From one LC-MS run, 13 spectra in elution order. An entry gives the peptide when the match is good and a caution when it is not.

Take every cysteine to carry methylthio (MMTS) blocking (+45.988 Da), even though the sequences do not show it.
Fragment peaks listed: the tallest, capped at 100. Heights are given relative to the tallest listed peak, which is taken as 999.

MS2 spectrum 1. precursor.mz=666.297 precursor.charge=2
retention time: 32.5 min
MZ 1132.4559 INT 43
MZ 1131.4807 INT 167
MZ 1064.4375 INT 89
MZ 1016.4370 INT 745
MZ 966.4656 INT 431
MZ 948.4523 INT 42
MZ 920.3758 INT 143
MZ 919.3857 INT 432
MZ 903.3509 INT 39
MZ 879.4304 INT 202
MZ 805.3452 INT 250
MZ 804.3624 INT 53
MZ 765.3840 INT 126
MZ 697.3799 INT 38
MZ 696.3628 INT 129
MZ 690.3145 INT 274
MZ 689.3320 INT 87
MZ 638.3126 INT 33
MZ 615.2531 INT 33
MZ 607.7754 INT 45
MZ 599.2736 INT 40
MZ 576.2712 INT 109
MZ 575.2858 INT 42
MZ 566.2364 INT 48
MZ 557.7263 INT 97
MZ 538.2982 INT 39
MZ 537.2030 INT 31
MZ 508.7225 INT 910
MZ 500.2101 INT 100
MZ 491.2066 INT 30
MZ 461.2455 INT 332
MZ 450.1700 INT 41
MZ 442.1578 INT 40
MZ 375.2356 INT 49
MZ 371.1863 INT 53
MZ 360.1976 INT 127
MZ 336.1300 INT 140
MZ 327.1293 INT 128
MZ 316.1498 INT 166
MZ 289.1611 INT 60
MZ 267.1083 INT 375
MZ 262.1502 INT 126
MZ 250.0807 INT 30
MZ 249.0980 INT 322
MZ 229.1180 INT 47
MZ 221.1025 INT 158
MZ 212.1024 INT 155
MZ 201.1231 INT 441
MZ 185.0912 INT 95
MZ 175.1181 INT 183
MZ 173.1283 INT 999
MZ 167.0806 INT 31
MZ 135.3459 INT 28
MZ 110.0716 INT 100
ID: SLDPNDNN[Deamidated]TANR [about even] or SLDPNDN[Deamidated]NTANR [less likely] or SLDPN[Deamidated]DNNTANR [less likely]
Too few site-determining ions to place the modification firmly.
Ions assigned, assuming the first: 175.12: y1, 289.16: y2, 360.20: y3, 461.25: y4, 576.27: y5, 690.31: y6, 805.35: y7, 919.39: y8, 1016.44: y9, 508.72: y9^2+, 566.24: y10^2+, 201.12: b2, 316.15: b3, 500.21: y9-NH3^2+, 557.73: y10-NH3^2+, 173.13: a2, 212.10: PN internal, 229.12: LD internal, 327.13: DPN internal, 442.16: DPND internal

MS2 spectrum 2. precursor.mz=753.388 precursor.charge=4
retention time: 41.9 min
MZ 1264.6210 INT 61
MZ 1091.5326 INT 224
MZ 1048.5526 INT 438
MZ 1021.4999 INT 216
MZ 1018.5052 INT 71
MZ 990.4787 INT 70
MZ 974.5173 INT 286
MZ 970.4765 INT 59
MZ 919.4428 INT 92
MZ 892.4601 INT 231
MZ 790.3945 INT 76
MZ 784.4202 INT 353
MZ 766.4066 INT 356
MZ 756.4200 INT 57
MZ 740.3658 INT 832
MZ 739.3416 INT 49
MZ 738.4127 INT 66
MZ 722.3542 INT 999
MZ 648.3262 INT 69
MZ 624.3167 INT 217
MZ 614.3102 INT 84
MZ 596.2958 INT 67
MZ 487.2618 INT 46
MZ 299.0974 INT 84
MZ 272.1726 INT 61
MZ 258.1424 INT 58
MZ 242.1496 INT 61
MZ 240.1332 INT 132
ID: KETVKDTTAPTESSTQEKPIVDHSQPR isolated at M+1 [highly likely]
Ions assigned: 272.17: y2, 487.26: y4, 624.32: y5, 739.34: y6, 1048.55: y9, 919.44: y16^2+, 1018.51: y18^2+, 258.14: b2, 974.52: b9, 240.13: b2-H2O, 784.42: b7-H2O, 1021.50: b19-NH3^2+

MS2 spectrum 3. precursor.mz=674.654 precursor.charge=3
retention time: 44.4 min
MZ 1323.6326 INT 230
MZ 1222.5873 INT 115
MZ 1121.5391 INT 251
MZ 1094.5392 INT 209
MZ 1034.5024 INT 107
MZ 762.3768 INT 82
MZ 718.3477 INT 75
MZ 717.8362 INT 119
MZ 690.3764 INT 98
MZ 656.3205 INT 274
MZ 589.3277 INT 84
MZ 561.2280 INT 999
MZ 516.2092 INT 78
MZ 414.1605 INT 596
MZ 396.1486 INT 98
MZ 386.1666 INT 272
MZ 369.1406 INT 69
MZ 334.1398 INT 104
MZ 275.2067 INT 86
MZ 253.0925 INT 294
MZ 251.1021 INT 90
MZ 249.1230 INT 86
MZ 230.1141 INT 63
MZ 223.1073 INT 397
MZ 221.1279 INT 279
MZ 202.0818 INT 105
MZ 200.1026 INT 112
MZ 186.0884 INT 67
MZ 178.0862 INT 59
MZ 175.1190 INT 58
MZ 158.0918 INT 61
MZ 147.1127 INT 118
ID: YSTFAQTTSSEQTGQEKK isolated at M+1 [almost certain]
Ions assigned: 147.11: y1, 275.21: y2, 589.33: y5, 690.38: y6, 1034.50: y9, 1121.54: y10, 1222.59: y11, 1323.63: y12, 251.10: b2, 717.84: y13-NH3^2+, 334.14: b3-H2O, 223.11: a2

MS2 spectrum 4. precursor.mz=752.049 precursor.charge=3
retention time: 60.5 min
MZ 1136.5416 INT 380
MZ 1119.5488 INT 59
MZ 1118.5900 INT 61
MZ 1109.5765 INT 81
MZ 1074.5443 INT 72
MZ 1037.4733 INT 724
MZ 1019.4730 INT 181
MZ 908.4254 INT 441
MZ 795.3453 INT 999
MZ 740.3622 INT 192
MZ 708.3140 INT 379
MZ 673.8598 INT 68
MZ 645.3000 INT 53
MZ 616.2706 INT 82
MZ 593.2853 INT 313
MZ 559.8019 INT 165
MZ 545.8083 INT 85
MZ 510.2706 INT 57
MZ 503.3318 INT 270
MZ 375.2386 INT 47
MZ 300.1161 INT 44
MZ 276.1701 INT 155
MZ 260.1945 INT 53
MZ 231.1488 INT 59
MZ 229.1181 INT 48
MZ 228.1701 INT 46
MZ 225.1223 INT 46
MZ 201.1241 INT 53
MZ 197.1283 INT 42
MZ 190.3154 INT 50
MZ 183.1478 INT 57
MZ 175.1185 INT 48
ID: KVFKPSQGM[Oxidation]VVEISN[Deamidated]GNTSSK [almost certain]
Ions assigned: 593.29: y6, 708.31: y7, 795.35: y8, 908.43: y9, 1037.47: y10, 1136.54: y11, 228.17: b2, 375.24: b3, 503.33: b4, 510.27: b9^2+, 1118.59: b10, 559.80: b10^2+, 673.86: b12^2+, 1019.47: y10-H2O, 201.12: IS internal, 229.12: VE internal, 276.17: FK internal, 616.27: PSQGM[Oxidation]V internal

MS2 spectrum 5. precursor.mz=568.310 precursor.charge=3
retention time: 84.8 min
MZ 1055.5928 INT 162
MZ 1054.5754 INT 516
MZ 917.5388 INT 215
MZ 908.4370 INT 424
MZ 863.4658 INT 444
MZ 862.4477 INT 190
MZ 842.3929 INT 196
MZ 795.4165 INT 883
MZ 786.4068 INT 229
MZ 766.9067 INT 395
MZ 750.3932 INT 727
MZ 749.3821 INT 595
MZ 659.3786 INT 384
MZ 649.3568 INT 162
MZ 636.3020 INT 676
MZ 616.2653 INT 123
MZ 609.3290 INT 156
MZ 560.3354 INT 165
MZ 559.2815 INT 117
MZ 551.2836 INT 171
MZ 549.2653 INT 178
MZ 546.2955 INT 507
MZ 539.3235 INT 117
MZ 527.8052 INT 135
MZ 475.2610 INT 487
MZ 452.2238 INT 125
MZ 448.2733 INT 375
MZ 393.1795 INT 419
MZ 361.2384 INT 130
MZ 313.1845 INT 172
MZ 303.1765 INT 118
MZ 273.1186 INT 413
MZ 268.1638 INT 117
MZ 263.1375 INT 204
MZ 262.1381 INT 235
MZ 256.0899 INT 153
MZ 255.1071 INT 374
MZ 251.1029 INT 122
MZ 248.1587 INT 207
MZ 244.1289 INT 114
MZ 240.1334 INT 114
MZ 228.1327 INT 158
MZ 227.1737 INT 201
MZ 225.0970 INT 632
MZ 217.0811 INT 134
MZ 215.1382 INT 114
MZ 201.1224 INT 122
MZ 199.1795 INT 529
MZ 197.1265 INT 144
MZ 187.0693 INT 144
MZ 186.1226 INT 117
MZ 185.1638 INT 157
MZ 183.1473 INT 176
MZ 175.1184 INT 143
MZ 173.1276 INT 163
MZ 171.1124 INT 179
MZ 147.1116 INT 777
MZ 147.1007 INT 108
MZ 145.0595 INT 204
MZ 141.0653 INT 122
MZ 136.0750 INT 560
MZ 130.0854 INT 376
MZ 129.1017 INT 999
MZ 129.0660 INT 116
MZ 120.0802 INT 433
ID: IGSEVYHNLK[GG]SLTK [highly likely]
Ions assigned: 147.11: y1, 248.16: y2, 361.24: y3, 448.27: y4, 917.54: y7, 1054.58: y8, 527.81: y8^2+, 609.33: y9^2+, 766.91: y12^2+, 795.42: y13^2+, 171.11: b2, 129.10: y1-H2O, 130.09: y1-NH3, 786.41: y13-H2O^2+, 240.13: b3-H2O, 136.08: imm(Y)

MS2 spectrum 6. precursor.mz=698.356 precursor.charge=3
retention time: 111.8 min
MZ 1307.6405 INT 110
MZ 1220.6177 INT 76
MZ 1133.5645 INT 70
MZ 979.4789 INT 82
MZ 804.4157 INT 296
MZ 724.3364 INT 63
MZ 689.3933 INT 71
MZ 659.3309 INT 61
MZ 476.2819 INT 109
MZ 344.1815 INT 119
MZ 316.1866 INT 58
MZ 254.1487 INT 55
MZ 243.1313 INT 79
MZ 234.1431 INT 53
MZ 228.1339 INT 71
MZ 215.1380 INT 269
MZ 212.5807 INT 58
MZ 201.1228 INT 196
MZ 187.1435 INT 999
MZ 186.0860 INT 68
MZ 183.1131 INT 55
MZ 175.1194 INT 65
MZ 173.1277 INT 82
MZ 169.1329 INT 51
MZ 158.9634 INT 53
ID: TITLEVESSDTIDNVK[Glutaryl]SK [about even]
Ions assigned: 234.14: y2, 689.39: y5, 804.42: y6, 1133.56: y9, 1220.62: y10, 1307.64: y11, 215.14: b2, 316.19: b3, 187.14: a2, 344.18: TLE internal

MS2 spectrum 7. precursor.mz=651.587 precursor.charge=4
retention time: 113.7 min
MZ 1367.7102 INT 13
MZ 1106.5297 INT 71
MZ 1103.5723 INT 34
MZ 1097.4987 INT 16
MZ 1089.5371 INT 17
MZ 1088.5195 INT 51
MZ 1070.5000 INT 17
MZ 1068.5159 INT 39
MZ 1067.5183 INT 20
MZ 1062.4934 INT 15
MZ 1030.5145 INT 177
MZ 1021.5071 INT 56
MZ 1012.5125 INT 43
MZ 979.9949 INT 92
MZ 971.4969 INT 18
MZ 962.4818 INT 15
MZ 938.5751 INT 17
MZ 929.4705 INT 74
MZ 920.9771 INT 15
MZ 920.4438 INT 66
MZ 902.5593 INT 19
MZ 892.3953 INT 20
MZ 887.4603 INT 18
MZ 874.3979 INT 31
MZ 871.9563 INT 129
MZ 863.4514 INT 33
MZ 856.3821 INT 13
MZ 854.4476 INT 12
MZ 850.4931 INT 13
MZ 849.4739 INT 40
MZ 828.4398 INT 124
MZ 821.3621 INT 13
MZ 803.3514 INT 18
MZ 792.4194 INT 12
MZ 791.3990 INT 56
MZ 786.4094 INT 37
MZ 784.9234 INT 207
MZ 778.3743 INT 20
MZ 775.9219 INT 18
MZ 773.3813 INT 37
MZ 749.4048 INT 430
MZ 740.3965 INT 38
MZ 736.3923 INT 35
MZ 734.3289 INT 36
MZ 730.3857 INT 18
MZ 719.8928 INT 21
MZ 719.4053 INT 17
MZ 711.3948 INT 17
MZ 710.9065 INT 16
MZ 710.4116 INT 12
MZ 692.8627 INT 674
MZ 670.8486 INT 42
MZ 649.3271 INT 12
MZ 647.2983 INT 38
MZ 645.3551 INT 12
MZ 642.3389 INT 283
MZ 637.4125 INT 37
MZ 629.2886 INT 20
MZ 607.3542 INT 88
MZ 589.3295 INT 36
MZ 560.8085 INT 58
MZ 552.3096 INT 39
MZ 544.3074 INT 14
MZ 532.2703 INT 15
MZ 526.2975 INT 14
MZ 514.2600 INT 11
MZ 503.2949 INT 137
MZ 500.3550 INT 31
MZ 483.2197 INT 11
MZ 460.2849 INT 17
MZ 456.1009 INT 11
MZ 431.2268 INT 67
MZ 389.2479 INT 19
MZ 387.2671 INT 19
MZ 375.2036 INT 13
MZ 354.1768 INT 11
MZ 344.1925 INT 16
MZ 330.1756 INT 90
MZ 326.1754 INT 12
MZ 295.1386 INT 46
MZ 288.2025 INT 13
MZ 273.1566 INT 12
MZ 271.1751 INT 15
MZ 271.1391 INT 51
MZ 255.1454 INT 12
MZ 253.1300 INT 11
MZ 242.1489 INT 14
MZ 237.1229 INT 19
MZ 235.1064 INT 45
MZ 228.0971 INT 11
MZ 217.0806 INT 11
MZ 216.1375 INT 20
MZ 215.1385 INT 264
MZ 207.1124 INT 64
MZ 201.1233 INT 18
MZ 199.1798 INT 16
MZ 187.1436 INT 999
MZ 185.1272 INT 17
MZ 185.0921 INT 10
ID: TLSK[GG]TTDSSALTYDRLEFATIR [highly likely]
Ions assigned: 288.20: y2, 389.25: y3, 460.28: y4, 607.35: y5, 736.39: y6, 849.47: y7, 503.29: y8^2+, 560.81: y9^2+, 642.34: y10^2+, 692.86: y11^2+, 749.40: y12^2+, 784.92: y13^2+, 828.44: y14^2+, 871.96: y15^2+, 929.47: y16^2+, 979.99: y17^2+, 1030.51: y18^2+, 215.14: b2, 544.31: b4, 645.36: b5, 1106.53: b10, 271.18: y2-NH3, 1103.57: y9-NH3, 740.40: y12-H2O^2+, 775.92: y13-H2O^2+, 1021.51: y18-H2O^2+, 526.30: b4-H2O, 1088.52: b10-H2O, 187.14: a2, 185.13: AL internal, 201.12: LS internal, 217.08: TD internal, 330.18: SK[GG] internal, 344.19: K[GG]T internal, 431.23: SK[GG]T internal, 514.26: DRLE internal, 532.27: SK[GG]TT internal

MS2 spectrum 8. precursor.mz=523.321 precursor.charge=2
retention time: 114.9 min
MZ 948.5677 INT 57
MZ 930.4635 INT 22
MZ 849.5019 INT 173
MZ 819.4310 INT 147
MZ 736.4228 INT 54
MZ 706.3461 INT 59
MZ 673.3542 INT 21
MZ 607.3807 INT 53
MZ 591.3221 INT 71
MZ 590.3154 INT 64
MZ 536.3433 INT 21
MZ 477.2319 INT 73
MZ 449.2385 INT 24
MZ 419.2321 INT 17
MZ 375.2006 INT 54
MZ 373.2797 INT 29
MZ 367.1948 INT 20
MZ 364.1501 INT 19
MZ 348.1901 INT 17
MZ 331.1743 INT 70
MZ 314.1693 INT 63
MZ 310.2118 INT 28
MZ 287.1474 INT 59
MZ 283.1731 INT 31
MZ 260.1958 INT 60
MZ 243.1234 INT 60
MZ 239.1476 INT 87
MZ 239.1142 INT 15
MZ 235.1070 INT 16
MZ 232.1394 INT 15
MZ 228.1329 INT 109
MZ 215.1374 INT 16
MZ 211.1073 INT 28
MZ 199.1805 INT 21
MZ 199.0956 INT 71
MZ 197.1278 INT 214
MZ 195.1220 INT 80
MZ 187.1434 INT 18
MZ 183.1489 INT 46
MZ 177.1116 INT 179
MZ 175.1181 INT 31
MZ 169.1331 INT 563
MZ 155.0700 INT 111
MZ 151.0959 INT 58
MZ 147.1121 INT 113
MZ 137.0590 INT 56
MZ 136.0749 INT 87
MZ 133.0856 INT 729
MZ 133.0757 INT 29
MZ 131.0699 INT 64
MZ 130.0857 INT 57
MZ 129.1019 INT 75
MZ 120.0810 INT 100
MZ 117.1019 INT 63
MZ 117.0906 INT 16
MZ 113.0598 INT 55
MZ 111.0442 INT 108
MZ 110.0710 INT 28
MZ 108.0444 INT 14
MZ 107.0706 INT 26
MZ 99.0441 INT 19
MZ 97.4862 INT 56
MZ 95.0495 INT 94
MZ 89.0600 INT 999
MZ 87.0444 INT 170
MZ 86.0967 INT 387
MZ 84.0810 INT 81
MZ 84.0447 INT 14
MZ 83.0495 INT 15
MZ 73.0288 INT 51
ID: PVLEAYLIK [highly likely]
Ions assigned: 147.11: y1, 260.20: y2, 373.28: y3, 536.34: y4, 607.38: y5, 736.42: y6, 849.50: y7, 948.57: y8, 197.13: b2, 310.21: b3, 673.35: b6, 129.10: y1-H2O, 130.09: y1-NH3, 169.13: a2, 314.17: LEA internal, 348.19: AYL internal, 364.15: EAY internal, 477.23: LEAY internal, 84.04: imm(E-H2O), 84.08: imm(K-NH3), 86.10: imm(L/I), 136.07: imm(Y)

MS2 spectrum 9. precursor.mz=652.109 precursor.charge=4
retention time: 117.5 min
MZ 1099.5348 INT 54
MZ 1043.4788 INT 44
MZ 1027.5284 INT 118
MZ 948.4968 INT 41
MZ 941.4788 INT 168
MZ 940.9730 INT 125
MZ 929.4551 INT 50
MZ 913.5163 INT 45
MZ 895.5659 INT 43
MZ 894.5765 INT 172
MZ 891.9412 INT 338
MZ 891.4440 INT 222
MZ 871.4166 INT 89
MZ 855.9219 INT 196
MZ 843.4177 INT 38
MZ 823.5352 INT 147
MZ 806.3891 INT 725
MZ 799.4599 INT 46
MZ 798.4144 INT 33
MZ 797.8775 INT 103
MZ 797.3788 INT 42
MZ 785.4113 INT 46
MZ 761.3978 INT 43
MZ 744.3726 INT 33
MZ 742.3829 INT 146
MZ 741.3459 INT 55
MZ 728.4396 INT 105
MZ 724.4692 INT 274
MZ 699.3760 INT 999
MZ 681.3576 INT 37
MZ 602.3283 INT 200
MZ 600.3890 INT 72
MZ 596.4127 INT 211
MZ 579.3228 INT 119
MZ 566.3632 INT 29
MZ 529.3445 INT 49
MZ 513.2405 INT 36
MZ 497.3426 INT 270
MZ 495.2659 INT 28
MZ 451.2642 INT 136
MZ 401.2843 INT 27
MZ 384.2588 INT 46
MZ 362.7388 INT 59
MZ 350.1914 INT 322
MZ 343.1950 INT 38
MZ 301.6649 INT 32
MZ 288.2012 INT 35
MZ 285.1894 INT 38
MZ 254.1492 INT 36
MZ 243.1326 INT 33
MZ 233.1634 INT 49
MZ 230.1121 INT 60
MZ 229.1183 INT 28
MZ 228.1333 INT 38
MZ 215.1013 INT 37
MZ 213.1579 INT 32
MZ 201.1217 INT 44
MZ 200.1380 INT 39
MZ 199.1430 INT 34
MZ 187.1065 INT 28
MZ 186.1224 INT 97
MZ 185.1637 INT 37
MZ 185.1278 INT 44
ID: GKVVLVQVAVPSRGDVEEYQYLR isolated at M+1 [almost certain]
Ions assigned: 288.20: y2, 451.26: y3, 579.32: y4, 742.38: y5, 1099.53: y8, 806.39: y13^2+, 855.92: y14^2+, 891.44: y15^2+, 940.97: y16^2+, 186.12: b2, 285.19: b3, 384.26: b4, 497.34: b5, 596.41: b6, 724.47: b7, 362.74: b7^2+, 823.54: b8, 894.58: b9, 797.38: y13-H2O^2+, 797.88: y13-NH3^2+, 185.16: VL-CO internal, 187.11: DV-CO internal, 199.14: VV internal, 200.14: VQ-CO internal, 201.12: VE-CO internal, 213.16: VL internal, 215.10: DV internal, 228.13: VQ internal, 229.12: VE internal, 513.24: PSRGD internal, 891.94: y15^2+ 13C, 941.48: y16^2+ 13C

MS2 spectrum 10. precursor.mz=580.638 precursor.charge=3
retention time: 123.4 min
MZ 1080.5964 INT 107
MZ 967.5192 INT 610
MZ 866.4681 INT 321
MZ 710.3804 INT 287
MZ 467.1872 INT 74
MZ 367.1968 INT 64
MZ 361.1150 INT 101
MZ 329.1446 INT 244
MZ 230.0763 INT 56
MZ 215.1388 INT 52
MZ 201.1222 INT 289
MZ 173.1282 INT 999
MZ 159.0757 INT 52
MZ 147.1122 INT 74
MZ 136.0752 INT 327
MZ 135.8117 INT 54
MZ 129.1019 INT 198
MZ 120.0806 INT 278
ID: SLVDNMITGVTK[GG]GYK [highly likely]
Ions assigned: 147.11: y1, 367.20: y3, 710.38: y5, 866.47: y7, 967.52: y8, 1080.60: y9, 201.12: b2, 129.10: y1-H2O, 173.13: a2, 159.08: TG internal, 215.14: IT internal, 230.08: DN internal, 329.14: VDN internal, 361.12: DNM internal, 136.08: imm(Y)

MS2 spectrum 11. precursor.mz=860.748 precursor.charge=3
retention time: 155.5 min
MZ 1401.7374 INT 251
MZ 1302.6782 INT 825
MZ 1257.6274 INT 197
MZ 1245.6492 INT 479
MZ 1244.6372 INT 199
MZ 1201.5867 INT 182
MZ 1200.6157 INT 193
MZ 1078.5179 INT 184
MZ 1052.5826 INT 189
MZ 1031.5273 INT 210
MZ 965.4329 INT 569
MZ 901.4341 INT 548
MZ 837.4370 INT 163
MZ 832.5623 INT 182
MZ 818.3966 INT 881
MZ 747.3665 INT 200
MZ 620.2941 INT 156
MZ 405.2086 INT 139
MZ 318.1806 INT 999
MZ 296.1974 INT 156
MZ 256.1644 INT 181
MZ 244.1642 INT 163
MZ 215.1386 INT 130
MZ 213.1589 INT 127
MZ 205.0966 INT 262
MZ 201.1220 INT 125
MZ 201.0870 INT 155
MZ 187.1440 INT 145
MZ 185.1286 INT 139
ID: VTIEDPSIVAEMDTIM[Oxidation]ANVETER isolated at M+1 [highly likely]
Ions assigned: 405.21: y3, 747.37: y6, 818.40: y7, 965.43: y8, 1078.52: y9, 201.12: b2, 901.43: y8-CH4SO, 296.20: b3-H2O, 837.44: b8-H2O

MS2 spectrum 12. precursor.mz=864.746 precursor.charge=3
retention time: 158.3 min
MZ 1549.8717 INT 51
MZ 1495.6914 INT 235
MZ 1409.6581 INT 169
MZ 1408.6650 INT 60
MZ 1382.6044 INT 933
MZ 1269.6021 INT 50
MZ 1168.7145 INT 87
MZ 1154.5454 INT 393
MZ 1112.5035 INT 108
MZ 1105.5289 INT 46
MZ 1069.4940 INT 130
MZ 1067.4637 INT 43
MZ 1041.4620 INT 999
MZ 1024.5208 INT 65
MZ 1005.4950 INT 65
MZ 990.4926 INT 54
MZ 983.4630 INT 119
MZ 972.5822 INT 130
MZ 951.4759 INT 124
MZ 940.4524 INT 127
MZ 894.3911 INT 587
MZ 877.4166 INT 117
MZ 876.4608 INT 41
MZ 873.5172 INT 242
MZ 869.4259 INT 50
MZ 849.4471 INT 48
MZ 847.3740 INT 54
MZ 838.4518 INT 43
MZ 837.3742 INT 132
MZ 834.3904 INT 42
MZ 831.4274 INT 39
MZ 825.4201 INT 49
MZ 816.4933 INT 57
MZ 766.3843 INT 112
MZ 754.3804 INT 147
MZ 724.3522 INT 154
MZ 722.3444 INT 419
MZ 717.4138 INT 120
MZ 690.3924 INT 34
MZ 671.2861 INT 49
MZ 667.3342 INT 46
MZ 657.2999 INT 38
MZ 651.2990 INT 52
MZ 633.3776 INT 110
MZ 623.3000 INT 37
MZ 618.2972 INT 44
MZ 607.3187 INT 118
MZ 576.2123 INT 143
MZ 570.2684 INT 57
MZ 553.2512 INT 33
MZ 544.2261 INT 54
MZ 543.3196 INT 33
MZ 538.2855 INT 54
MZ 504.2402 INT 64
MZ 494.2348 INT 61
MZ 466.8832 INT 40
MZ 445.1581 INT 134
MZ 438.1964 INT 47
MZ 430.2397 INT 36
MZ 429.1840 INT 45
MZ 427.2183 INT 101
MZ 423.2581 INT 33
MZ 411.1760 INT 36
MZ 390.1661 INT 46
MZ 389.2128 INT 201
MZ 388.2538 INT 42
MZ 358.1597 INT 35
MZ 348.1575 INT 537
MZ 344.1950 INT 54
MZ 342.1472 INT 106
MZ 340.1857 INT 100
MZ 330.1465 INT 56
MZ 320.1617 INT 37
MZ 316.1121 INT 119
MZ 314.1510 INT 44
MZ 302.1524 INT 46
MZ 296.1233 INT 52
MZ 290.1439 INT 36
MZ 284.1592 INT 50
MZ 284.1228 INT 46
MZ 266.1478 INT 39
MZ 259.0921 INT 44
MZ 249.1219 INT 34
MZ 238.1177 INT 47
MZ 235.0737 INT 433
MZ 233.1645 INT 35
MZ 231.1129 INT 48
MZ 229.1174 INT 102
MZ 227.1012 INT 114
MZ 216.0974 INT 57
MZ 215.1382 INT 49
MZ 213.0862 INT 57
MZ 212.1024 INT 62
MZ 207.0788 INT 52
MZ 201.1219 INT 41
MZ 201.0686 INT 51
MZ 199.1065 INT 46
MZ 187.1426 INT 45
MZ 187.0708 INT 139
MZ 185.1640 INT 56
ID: DAEEVLPSELVN[Deamidated]DDLNLGEDYLK isolated at M+1 [highly likely]
Ions assigned: 423.26: y3, 538.29: y4, 667.33: y5, 724.35: y6, 951.48: y8, 1409.66: y12, 1024.52: y18^2+, 187.07: b2, 316.11: b3, 445.16: b4, 544.23: b5, 657.30: b6

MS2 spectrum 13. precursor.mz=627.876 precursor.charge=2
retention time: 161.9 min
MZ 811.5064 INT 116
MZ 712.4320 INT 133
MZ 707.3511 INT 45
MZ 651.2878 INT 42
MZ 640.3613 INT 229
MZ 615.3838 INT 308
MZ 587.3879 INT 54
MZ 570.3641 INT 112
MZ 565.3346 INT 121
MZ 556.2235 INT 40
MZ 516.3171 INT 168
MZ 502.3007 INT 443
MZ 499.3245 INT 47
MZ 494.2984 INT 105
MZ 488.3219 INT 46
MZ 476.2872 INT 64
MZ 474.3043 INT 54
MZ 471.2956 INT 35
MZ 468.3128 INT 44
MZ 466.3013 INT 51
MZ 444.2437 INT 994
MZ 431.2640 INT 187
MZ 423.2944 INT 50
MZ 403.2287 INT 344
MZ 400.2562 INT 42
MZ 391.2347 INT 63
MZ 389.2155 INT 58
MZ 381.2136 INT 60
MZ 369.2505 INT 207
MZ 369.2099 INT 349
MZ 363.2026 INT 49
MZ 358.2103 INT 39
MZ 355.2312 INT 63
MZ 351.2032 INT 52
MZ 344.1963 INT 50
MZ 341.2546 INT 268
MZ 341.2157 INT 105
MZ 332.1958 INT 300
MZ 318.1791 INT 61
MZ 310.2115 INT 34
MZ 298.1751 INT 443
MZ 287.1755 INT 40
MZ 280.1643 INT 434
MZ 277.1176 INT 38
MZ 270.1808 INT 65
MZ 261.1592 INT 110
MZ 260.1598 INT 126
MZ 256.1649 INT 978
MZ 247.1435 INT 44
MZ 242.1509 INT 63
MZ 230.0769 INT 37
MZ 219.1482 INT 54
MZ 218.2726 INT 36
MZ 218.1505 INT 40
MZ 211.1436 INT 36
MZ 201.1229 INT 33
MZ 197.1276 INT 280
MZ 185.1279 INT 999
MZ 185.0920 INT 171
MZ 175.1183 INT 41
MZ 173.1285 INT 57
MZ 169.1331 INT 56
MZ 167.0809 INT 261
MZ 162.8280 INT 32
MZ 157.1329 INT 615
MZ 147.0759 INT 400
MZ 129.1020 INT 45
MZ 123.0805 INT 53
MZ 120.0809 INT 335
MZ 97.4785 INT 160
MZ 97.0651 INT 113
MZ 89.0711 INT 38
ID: ALAIFVPVPSLAG [almost certain]
Ions assigned: 147.08: y2, 260.16: y3, 444.24: y5, 640.36: y7, 185.13: b2, 256.16: b3, 369.25: b4, 516.32: b5, 615.38: b6, 712.43: b7, 811.51: b8, 242.15: y3-H2O, 157.13: a2, 341.25: a4, 488.32: a5, 587.39: a6, 167.08: PS-H2O internal, 169.13: VP-CO internal, 173.13: SL-CO internal, 185.09: PS internal, 197.13: VP internal, 201.12: SL internal, 219.15: FV-CO internal, 247.14: FV internal, 261.16: IF internal, 280.16: PSL-H2O internal, 298.18: PSL internal, 332.20: AIF internal, 344.20: FVP internal, 369.21: PSLA internal, 381.21: PVPS internal, 431.26: AIFV internal, 494.30: PVPSL internal, 565.33: PVPSLA internal, 120.08: imm(F)

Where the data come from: The sample comes from Saccharomyces cerevisiae. The digest was prepared with trypsin. The instrument was Q Exactive.